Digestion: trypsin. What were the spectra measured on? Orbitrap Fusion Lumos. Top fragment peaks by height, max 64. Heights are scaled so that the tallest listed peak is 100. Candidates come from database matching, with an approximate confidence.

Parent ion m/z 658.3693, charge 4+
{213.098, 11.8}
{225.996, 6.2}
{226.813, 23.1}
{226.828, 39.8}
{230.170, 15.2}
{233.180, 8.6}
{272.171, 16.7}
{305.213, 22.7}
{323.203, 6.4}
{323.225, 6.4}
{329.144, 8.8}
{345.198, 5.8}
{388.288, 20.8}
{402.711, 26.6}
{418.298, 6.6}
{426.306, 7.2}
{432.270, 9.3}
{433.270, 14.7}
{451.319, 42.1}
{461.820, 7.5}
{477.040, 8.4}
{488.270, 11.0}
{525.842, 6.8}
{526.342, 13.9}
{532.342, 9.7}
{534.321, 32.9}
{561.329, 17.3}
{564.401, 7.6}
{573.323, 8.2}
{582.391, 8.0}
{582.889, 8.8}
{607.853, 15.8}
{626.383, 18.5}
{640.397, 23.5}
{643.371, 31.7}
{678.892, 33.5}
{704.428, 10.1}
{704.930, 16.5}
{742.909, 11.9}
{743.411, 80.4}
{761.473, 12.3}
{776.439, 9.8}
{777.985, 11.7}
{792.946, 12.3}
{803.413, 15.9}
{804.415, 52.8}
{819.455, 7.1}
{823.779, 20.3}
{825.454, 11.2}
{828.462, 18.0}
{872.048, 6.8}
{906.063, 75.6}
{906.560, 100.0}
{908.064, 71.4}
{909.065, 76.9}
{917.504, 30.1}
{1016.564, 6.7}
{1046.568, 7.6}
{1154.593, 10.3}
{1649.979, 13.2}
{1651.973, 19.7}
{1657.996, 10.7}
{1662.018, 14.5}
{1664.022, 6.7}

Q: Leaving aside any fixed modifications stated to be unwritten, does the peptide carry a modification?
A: Yes; a TMTpro tag on the N-terminus, a TMTpro tag on K1 and a TMTpro tag on K14.

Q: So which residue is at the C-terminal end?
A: Residue: histidine (H).

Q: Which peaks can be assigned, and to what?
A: 213.098 (y2); 305.213 (cleaved tag); 323.203 (y3++); 488.270 (y6++); 534.321 (b4++); 573.323 (y8++); 607.853 (b5++); 643.371 (b6++); 678.892 (b7++); 743.411 (b8++); 776.439 (y4); 792.946 (b9++); 819.455 (b10-H2O++); 828.462 (b10++); 1046.568 (y7)

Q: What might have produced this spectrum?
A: [+304.2071]-K[+304.2071]TNDFAAEVAAQMK[+304.2071]GH (almost certain, 99%)

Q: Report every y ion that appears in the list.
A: y2, y3, y4, y6, y7 and y8.